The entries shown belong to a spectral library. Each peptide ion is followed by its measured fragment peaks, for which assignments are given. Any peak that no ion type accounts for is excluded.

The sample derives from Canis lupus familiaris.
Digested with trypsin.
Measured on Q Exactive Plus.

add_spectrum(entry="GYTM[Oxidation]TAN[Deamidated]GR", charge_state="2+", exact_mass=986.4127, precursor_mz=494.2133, peakList={74.061: (20, "Imm-T"), 112.087: (4, "Imm-R-NH3"), 136.076: (49, "Imm-Y"), 175.119: (16, "y1"), 193.097: (84, "a2"), 221.092: (22, "b2"), 232.140: (100, "y2"), 249.090: (13, "internal-TM[Oxidation]"), 251.124: (4, "y5-H2O(2+)"), 304.129: (12, "b3-H2O"), 322.140: (9, "b3"), 324.642: (6, "y6-H2O(2+)"), 347.168: (33, "y3"), 352.171: (4, "y7-CH4SO(2+)"), 375.166: (9, "y7-H2O(2+)"), 384.171: (3, "y7(2+)"), 405.175: (2, "b4-CH4SO"), 418.205: (25, "y4"), 519.252: (42, "y5"), 602.290: (17, "y6-CH4SO"), 666.291: (8, "y6"), 703.335: (18, "y7-CH4SO"), 749.318: (3, "y7-H2O"), 767.336: (8, "y7")})
P(correct): 99%